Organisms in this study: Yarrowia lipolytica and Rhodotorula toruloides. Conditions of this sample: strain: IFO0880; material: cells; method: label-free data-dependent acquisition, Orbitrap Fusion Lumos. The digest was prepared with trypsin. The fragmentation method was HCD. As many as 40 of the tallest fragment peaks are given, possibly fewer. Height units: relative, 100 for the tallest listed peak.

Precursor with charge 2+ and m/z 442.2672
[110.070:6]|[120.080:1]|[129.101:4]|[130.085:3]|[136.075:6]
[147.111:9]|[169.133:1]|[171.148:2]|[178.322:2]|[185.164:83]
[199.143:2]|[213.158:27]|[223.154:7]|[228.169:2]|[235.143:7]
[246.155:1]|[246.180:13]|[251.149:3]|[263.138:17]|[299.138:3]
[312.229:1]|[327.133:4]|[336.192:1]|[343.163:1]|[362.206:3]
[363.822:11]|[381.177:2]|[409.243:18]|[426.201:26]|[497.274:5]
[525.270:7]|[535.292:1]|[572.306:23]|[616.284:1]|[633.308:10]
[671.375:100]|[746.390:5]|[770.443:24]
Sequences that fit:
1. LVVYYVK (confidence 99%)
Mods: none | Elemental formula: C45H70N8O10 | Monoisotopic mass: 882.5215 Da | Observed mass: 882.520 Da
Peak annotations:
y(1)-H2O: 129.10
y(1)-NH3: 130.09
imm. Y: 136.08
y(1): 147.11
internal VV-CO: 171.15
a(2): 185.16
internal VV: 199.14
b(2): 213.16
y(2)-H2O: 228.17
internal VY-CO: 235.14
y(2): 246.18
internal VY: 263.14
internal YY-CO: 299.14
b(3): 312.23
internal YY: 327.13
y(5)²⁺: 336.19
internal VVY: 362.21
y(3): 409.24
internal VYY: 426.20
internal VVYY: 525.27
y(4): 572.31
y(5): 671.38
y(6): 770.44